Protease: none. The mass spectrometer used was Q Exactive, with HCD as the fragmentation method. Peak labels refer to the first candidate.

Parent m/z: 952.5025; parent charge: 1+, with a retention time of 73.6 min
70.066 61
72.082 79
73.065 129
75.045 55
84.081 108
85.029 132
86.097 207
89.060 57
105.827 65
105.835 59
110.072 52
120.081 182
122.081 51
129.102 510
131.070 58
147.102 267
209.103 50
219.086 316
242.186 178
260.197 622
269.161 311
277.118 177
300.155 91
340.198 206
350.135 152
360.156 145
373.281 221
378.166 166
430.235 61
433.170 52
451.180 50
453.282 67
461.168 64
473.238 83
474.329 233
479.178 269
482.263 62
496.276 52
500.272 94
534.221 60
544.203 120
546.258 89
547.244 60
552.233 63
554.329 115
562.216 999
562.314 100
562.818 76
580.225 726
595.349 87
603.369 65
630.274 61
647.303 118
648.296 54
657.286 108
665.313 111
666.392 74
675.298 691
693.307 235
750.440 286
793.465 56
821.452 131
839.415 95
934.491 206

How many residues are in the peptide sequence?
8 residues long.

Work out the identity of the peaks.
  562.216 b5-H2O
  580.225 b5
  675.298 b6-H2O
  260.197 y2
  750.440 y6
  479.178 b4
  693.307 b6
  474.329 y4
  373.281 y3
  86.097 immonium L/I
  934.491 parent-H2O
  120.081 immonium F
  242.186 y2-H2O
  277.118 int. FE
  378.166 int. FET
  350.135 b3
  360.156 int. FET-H2O
  665.313 a6
  84.081 immonium K-NH3
  603.369 y5
  461.168 b4-H2O
  552.233 a5
  451.180 a4

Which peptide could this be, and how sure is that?
SDFETIKL
Estimated confidence: secure, 99%
Also possible: none
Likely interfering peptide: GEIVTIAHL [z=1] - y2 269.161, b3 300.155, y3 340.198, y4 453.282, b5 500.272, y5 554.329, b8 821.452